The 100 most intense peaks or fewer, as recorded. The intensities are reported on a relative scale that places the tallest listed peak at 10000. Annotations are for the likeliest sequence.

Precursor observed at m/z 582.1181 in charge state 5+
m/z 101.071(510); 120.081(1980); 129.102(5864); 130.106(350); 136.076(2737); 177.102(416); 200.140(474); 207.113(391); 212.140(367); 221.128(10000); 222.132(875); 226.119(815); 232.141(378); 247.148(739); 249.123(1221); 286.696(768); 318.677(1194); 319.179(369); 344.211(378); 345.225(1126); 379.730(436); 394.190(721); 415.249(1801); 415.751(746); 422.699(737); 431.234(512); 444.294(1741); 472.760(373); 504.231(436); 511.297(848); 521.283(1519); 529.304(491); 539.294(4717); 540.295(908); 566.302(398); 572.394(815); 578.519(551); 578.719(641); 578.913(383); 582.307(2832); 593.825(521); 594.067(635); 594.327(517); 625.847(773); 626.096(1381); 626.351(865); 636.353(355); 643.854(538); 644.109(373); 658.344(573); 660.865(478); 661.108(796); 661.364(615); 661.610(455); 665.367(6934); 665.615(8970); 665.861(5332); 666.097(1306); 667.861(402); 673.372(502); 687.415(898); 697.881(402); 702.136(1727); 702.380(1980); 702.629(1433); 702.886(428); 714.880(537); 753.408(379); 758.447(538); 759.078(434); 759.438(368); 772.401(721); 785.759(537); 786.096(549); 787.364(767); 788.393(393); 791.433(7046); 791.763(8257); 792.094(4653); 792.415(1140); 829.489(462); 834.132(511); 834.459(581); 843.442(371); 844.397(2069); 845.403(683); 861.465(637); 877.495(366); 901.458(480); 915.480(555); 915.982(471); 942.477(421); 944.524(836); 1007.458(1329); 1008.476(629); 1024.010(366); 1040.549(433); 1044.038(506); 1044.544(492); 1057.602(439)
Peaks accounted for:
  232.141 y2 +GR
  345.225 y3 +L
  444.294 y4 +V
  572.394 y5 +K
  286.696 y5(2+)
  687.415 y6 +D
  344.211 y6(2+)
  758.447 y7 +A
  379.730 y7(2+)
  829.489 y8 +A
  415.249 y8(2+)
  944.524 y9 +D
  472.760 y9(2+)
  1057.602 y10 +I
  529.304 y10(2+)
  753.408 y13(2+) +WYV
  673.372 y17(3+)
  759.078 y19(3+) +QE
  791.433 y20(3+) +P
  834.132 y21(3+) +K
  249.123 b2 +TF
  221.128 a2
  578.519 precursor-H2O(5+)
  101.071 imm(Q)
  120.081 imm(F)
  136.076 imm(Y)
  222.132 a2 M+1
  415.751 y8(2+) M+1
  578.719 precursor-H2O(5+) M+1
  791.763 y20(3+) M+1
  792.094 y20(3+) M+2
Best hit: TFSAKPQEVERKWYVIDAADKVLGR
Confidence: 0.99
Calculated mass: 2905.5450 Da
Precursor error: +3.1 ppm
Explained intensity: 40%
Backbone bonds with an ion: 15 of 24
Precursor neutral mass: 2905.554 Da
Order not shown by the fragments: T1-F2, S3-A4, Q7-E8, V9-K12, W13-V15, G24-R25

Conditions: Sampled organism(s): Akkermansia muciniphila ATCC BAA-835. Sample details: strain: MucT (ATCC BAA-835); material: cells; medium: basal medium; treatment: vehicle control; time: 21 h. Peptides were generated by digestion with trypsin. For these measurements the instrument was Orbitrap Exploris 480 and fragmentation was done by HCD.